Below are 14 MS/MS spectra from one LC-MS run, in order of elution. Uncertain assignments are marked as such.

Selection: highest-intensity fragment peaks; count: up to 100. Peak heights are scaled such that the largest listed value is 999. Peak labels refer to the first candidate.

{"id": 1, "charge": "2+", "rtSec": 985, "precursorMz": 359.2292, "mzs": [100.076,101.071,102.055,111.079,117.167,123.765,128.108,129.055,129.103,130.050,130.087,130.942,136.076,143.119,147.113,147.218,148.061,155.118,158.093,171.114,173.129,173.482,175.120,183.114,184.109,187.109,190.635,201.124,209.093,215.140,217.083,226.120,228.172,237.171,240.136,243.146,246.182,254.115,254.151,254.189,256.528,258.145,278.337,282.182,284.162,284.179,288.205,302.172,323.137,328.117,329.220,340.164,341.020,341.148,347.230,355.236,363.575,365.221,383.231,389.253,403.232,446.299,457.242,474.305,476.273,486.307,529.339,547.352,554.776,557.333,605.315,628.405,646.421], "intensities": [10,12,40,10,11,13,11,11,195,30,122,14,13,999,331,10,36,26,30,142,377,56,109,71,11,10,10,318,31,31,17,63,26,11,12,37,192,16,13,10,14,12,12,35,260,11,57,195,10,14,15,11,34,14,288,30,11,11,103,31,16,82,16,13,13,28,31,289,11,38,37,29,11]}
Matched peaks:
y1: 147.113
y2: 246.182
y3: 347.230
y4: 446.299
y5: 547.352
y6: 646.421
b2: 171.114
y1-H2O: 129.103
y1-NH3: 130.087
y2-H2O: 228.172
y3-H2O: 329.220
y4-NH3^2: 215.140
y5-H2O: 529.339
y6-H2O: 628.405
b3-H2O: 254.151
a2: 143.119
internal VT-CO: 173.129
internal VT-H2O: 183.114
internal VT: 201.124
internal TVT-H2O: 284.162
internal TVT: 302.172
Assignment: AVTVTVK
Confidence: highly likely, 95%
Mass error: +0.8 ppm
Organism: Nitratidesulfovibrio vulgaris

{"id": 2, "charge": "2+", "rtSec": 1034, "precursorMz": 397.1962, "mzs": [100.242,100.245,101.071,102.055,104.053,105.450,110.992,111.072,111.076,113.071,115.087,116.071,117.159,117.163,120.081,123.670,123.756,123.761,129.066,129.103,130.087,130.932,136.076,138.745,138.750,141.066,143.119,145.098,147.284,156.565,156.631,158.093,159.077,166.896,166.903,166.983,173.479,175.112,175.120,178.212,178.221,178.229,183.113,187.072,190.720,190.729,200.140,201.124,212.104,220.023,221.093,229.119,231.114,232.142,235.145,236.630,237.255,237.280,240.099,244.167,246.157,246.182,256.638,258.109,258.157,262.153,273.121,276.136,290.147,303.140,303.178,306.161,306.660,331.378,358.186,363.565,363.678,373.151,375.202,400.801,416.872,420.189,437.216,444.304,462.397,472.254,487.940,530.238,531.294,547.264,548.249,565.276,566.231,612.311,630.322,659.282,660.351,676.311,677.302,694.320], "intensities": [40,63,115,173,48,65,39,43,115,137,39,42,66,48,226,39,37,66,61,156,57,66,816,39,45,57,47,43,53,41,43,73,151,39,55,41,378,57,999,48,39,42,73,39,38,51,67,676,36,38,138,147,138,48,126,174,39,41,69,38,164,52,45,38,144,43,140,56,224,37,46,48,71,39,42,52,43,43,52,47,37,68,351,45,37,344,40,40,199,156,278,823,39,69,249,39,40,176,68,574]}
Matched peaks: nothing assigned
Assignment: unknown

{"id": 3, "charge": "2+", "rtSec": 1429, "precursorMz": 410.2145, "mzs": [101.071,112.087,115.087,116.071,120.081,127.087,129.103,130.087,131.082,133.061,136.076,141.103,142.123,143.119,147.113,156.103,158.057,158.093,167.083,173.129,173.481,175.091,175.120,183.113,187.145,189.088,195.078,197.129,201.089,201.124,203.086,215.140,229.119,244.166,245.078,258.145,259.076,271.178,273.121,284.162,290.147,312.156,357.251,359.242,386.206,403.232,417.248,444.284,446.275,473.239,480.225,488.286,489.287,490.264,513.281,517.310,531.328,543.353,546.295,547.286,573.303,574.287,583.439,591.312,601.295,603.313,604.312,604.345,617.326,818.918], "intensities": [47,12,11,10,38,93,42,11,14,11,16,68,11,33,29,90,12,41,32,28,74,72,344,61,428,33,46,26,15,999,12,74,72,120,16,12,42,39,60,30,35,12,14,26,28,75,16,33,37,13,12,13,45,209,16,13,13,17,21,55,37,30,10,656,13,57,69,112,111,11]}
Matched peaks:
y1: 175.120
y2: 290.147
y3: 403.232
y4: 490.264
y5: 591.312
b2: 229.119
y1-NH3: 158.093
y2-NH3: 273.121
y3-NH3: 386.206
y4-NH3: 473.239
y5-H2O: 573.303
y5-NH3: 574.287
b3-H2O: 312.156
a2: 201.124
internal IT-CO: 187.145
internal TS: 189.088
internal IT-H2O: 197.129
internal IT: 215.140
imm R-NH3: 112.087
Assignment: DITSLDR
Confidence: more likely than not, 80%
Close rivals: DLTSLDR, less likely, 10%
I/L variants: identical fragment masses.

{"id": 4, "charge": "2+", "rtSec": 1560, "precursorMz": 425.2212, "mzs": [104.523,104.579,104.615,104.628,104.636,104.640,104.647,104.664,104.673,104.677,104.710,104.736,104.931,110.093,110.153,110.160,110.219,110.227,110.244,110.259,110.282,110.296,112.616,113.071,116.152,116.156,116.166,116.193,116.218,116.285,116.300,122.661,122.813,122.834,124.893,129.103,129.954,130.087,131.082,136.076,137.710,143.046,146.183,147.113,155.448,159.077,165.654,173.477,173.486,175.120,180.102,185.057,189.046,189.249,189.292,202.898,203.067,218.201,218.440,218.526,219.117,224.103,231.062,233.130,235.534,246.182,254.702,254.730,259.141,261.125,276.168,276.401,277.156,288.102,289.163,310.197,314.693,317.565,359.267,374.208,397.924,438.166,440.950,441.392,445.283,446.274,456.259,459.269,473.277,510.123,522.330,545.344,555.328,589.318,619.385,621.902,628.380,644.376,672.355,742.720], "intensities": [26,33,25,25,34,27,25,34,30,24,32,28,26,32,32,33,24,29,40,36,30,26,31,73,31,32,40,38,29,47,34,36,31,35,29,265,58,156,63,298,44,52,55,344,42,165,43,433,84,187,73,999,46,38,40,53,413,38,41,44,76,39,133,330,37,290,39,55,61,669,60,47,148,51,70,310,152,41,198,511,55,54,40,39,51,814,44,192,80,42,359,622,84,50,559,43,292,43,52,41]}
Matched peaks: nothing assigned
Assignment: no reliable match

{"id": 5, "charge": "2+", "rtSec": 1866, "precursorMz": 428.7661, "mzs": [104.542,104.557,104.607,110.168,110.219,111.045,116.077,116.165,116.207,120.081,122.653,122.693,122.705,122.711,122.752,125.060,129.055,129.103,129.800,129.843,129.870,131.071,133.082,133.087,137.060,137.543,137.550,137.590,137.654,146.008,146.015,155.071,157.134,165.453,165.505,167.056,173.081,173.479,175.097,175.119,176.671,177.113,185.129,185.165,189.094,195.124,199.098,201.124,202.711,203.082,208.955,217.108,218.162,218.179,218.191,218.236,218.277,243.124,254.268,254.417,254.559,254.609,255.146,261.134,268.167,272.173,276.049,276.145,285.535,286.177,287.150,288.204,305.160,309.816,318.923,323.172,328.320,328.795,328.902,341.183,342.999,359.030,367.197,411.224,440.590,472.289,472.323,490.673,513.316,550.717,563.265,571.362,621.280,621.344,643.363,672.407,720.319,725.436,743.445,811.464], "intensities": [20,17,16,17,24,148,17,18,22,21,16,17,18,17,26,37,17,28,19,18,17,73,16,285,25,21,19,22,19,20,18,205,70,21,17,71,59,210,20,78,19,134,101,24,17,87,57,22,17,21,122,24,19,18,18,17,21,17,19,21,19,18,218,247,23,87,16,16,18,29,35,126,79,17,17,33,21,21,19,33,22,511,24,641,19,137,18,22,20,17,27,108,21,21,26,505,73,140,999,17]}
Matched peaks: nothing assigned
Assignment: none found

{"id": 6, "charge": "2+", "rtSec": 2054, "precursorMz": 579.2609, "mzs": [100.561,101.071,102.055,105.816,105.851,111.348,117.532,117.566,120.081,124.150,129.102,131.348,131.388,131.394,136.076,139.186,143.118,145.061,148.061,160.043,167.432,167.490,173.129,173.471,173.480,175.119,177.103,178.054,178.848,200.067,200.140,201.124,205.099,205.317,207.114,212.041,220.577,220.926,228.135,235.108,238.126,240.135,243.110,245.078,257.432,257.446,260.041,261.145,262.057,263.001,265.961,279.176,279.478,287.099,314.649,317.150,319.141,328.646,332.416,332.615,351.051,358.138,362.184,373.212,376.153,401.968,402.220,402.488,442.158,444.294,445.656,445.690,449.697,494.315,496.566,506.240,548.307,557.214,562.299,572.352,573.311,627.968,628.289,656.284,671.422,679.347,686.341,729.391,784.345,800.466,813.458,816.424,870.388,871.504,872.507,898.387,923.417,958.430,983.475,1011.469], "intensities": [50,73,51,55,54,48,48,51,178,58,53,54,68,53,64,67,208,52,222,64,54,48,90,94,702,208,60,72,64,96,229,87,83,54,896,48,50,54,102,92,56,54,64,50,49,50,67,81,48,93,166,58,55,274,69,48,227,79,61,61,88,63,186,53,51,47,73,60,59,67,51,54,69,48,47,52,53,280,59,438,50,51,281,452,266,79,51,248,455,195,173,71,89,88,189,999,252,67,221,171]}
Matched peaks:
y5: 548.307
y6: 679.347
y8: 923.417
b2: 235.108
y1-H2O: 129.102
a2: 207.114
imm E: 102.055
imm F: 120.081
Assignment: SFDEMTNVSK
Confidence: less likely, 35%

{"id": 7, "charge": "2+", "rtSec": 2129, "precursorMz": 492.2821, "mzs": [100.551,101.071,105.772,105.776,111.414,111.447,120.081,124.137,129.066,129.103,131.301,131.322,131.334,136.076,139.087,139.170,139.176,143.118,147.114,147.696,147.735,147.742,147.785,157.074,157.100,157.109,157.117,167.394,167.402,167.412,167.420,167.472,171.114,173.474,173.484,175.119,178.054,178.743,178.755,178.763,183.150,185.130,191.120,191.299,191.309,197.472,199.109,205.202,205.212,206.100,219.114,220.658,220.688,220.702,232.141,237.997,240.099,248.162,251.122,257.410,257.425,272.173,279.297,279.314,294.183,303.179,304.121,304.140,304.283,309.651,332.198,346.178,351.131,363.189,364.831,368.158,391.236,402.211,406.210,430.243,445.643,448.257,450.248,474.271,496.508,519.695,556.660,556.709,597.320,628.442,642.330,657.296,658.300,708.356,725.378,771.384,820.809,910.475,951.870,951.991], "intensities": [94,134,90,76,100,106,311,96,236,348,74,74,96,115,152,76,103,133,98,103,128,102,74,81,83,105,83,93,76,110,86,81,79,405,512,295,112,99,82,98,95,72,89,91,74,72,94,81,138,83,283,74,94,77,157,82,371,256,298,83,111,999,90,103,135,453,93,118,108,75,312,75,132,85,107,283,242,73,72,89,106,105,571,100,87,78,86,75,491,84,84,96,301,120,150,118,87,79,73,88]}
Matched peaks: nothing assigned
Assignment: not identified

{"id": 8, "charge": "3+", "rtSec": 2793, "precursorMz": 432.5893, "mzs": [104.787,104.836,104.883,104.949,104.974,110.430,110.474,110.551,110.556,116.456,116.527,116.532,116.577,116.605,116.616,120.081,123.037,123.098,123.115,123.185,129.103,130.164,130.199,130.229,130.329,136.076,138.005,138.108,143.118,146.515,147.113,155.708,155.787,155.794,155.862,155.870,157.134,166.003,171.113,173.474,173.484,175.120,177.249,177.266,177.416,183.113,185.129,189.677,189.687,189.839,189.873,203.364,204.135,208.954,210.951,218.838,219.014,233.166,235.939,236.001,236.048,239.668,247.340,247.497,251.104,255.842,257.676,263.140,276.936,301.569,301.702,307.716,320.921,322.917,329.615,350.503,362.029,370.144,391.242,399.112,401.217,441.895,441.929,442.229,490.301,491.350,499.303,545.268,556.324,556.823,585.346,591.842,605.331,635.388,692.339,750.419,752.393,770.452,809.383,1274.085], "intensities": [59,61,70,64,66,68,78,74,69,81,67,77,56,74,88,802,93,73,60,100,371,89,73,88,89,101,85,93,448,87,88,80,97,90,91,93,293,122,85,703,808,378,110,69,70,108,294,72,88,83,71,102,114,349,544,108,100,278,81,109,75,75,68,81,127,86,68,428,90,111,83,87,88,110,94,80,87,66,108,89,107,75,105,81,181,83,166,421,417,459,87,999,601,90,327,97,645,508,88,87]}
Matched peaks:
y1: 175.120
y7: 770.452
y9^2: 499.303
y10^2: 556.324
y11^2: 591.842
b2: 185.129
y9-H2O^2: 490.301
a2: 157.134
y10^2 iso1: 556.823
Assignment: IANARPTAVNLR
Confidence: more likely than not, 70%

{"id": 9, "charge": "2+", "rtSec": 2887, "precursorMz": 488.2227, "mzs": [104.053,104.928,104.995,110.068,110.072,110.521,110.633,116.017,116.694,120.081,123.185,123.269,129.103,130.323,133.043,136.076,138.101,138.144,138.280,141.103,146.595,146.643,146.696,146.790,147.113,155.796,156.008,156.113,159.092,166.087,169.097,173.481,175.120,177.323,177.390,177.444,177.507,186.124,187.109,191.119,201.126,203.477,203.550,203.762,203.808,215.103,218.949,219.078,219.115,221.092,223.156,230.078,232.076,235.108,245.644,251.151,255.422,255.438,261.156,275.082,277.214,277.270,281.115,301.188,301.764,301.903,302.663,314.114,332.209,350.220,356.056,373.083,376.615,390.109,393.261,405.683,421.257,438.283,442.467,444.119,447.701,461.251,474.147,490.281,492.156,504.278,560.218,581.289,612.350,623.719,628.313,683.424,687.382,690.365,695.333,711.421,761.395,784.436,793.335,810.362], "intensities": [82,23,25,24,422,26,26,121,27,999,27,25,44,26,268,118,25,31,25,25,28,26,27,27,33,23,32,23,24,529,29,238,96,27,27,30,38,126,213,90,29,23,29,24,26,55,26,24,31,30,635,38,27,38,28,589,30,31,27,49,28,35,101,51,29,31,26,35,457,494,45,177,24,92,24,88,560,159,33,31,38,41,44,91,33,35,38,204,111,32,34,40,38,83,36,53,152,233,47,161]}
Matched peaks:
y1: 166.087
y2: 281.115
b2: 251.151
b3: 350.220
b4: 421.257
b5: 581.289
b6: 695.333
b7: 810.362
b7^2: 405.683
b3-H2O: 332.209
b7-NH3: 793.335
a2: 223.156
a4: 393.261
internal ND: 230.078
internal AC(cam): 232.076
internal C(cam)N: 275.082
internal C(cam)ND: 390.109
imm H: 110.072
imm F: 120.081
imm C(cam): 133.043
Assignment: HIVAC(cam)NDF
Confidence: more likely than not, 75%

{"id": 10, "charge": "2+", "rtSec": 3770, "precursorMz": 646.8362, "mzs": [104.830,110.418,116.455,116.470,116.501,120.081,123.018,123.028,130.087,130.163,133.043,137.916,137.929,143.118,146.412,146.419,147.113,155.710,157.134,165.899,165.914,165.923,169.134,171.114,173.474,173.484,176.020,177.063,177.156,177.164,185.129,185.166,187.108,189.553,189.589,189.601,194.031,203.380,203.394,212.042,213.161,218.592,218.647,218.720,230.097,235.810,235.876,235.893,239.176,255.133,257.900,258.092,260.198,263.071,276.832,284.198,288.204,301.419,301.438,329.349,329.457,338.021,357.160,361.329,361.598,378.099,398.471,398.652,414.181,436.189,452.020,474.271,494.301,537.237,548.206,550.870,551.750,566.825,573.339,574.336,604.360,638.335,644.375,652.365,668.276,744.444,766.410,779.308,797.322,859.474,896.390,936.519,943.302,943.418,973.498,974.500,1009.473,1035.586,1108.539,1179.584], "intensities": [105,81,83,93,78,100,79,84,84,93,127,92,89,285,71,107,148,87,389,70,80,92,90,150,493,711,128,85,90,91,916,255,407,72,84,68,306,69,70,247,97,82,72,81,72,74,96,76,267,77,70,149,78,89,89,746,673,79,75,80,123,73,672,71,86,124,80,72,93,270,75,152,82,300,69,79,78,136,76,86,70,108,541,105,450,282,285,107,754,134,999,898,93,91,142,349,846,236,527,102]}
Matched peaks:
y1: 147.113
y3: 436.189
y4: 537.237
y5: 668.276
y6: 797.322
y7: 896.390
y8: 1009.473
y9: 1108.539
y10: 1179.584
b2: 185.129
b3: 284.198
y1-NH3: 130.087
y6-H2O: 779.308
a2: 157.134
imm C(cam): 133.043
Assignment: IAVLVEMTC(cam)EK
Confidence: almost certain, 98%
Mass error: +4.8 ppm
Organism: Nitratidesulfovibrio vulgaris
Likely co-fragmented peptide: GLM(ox)DDVAVADIR [z=2] - b2 171.114, y2 288.204, y4 474.271, b5 548.206, y5 573.339, y6 644.375, y9 973.498

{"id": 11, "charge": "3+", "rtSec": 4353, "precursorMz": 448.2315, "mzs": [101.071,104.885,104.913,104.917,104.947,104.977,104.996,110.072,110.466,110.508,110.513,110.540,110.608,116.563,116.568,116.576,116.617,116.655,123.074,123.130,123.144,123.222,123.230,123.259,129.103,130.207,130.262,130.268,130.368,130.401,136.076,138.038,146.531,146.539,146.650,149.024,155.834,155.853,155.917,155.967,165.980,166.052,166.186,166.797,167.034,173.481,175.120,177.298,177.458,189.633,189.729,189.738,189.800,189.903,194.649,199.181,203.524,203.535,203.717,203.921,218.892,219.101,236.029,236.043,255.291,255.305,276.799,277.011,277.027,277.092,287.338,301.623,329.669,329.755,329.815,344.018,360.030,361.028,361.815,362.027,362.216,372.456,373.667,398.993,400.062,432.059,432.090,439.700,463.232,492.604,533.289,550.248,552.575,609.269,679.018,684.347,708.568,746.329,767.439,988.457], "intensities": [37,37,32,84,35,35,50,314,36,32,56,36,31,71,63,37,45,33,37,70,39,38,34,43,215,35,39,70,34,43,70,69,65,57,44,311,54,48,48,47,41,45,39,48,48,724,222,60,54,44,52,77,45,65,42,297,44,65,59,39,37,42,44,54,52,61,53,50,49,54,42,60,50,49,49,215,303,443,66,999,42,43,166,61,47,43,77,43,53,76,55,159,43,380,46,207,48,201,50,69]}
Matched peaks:
y1: 175.120
y5: 609.269
y6: 746.329
y6^2: 373.667
y8: 988.457
y9-NH3^2: 550.248
a2: 199.181
imm Q: 101.071
imm H: 110.072
Assignment: LLQELHSTMDR
Confidence: about even, 55%

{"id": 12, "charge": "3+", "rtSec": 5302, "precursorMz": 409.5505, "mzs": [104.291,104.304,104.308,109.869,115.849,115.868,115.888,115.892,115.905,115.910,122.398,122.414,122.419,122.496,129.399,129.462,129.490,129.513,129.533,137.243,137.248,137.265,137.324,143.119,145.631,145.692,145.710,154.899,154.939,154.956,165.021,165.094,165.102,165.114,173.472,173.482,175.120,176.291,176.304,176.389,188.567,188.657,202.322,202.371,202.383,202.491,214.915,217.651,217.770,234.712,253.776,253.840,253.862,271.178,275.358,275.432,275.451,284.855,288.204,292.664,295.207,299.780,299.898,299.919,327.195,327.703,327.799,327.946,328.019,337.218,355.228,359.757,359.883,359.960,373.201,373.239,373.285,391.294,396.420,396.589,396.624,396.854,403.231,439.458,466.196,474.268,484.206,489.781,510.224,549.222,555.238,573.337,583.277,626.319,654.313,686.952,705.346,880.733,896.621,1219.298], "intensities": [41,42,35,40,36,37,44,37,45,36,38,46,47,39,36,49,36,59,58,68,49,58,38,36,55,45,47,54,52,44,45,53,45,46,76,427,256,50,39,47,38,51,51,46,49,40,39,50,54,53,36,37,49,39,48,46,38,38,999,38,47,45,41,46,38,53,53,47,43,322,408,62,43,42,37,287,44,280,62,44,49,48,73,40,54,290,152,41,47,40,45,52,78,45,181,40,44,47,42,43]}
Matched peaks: nothing assigned
Assignment: no confident match

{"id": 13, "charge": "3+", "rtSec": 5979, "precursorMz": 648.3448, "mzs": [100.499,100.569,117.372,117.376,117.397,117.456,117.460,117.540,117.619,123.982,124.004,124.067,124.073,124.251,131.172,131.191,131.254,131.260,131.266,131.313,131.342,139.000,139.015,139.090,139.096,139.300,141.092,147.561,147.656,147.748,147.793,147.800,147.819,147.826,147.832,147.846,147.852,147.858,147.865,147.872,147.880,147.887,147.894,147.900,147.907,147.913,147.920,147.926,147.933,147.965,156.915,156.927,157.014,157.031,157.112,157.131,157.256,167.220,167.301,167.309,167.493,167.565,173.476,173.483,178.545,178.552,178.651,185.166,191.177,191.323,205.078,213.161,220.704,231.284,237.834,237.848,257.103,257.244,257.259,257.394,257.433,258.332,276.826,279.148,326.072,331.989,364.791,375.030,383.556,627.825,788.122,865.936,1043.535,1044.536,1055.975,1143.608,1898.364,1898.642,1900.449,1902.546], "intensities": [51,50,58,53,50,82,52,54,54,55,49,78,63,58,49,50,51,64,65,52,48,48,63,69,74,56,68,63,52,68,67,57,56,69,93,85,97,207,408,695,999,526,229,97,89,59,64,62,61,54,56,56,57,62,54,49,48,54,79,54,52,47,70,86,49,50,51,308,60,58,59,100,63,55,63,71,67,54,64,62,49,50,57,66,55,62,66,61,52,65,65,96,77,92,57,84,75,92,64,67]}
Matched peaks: nothing assigned
Assignment: not identified

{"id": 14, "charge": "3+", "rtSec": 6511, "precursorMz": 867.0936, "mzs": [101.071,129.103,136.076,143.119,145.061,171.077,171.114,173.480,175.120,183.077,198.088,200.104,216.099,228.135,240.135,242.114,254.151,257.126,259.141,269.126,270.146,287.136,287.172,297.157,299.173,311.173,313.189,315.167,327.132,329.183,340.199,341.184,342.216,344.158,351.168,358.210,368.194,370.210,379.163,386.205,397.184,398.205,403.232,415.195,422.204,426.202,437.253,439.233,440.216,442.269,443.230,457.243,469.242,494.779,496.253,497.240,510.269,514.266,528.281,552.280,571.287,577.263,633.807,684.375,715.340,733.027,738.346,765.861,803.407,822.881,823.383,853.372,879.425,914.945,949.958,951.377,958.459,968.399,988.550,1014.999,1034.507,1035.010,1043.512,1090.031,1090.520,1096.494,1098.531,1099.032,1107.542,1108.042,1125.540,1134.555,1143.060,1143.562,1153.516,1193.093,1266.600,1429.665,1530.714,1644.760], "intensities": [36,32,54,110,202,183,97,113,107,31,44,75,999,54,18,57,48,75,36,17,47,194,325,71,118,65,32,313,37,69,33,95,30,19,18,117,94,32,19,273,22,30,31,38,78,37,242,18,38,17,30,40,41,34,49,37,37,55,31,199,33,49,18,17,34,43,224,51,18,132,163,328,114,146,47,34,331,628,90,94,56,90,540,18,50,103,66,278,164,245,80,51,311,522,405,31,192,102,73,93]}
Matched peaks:
y1: 175.120
y3: 437.253
y4: 552.280
y6: 738.346
y7: 853.372
b2: 145.061
b3: 216.099
b4: 315.167
b5: 386.205
b6: 514.266
b7: 571.287
b8: 684.375
y19-NH3^2: 1034.507
y20-NH3^2: 1098.531
b3-H2O: 198.088
b4-H2O: 297.157
b5-H2O: 368.194
b6-H2O: 496.253
b6-NH3: 497.240
b21-H2O^2: 1014.999
a4: 287.172
a5: 358.210
internal GAV: 228.135
internal AQG: 257.126
internal VAQ: 299.173
internal INT-H2O: 311.173
internal INT: 329.183
internal AVAQ: 370.210
internal NTY: 379.163
internal GKND: 415.195
imm Q: 101.071
imm Y: 136.076
y19-NH3^2 iso1: 1035.010
y20-NH3^2 iso1: 1099.032
Assignment: SGAVAQGLSAINTYLGKNDADDYVR selected as M+1
Confidence: highly likely, 90%

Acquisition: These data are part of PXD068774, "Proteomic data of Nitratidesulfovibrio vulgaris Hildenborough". The sample analysed here came from Nitratidesulfovibrio vulgaris str. Hildenborough. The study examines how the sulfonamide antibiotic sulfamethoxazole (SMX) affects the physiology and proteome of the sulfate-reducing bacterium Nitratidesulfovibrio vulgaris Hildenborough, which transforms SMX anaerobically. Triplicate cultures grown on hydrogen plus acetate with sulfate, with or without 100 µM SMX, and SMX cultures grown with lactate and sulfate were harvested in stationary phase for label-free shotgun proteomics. Cell pellets freeze-thaw lysed, deoxycholate, DTT/IAA, in-solution trypsin digestion, BSA spike, C18 ziptip desalting; nanoLC C18 120-min gradient, Orbitrap Fusion positive mode, CID MS2 in ion trap, label-free. Conditions of this sample: strain: Hildenborough DSM 644; material: whole cell pellet; treatment: no sulfamethoxazole; dose: 0 µM; medium: hydrogen, acetate, sulfate; time: day 31, late stationary phase; extract: tryptic digest of crude extract. Enzyme used for proteolysis: trypsin. Fragmentation by HCD; spectra measured on Orbitrap Fusion.